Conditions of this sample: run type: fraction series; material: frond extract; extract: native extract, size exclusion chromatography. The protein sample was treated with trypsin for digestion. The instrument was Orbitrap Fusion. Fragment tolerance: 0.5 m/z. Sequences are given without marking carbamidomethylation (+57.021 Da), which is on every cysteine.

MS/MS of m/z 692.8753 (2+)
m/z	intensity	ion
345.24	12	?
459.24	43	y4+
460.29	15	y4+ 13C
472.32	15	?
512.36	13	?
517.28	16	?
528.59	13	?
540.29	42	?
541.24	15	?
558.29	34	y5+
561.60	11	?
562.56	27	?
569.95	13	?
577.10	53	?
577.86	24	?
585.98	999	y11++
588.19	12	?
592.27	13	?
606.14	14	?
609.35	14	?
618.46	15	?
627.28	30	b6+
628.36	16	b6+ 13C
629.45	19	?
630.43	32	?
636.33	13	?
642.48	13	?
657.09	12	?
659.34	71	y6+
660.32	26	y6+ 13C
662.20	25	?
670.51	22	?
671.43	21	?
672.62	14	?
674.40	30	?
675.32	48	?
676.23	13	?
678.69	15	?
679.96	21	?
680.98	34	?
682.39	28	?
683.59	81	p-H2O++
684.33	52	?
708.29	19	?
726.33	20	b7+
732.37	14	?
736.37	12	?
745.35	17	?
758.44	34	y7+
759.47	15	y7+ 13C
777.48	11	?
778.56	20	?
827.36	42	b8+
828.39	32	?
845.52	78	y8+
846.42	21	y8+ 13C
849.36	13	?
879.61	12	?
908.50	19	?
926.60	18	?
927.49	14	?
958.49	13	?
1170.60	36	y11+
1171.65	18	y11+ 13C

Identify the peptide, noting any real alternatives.
DVPDLSVTVNGLR
Posterior probability: 0.99
Competing matches: none close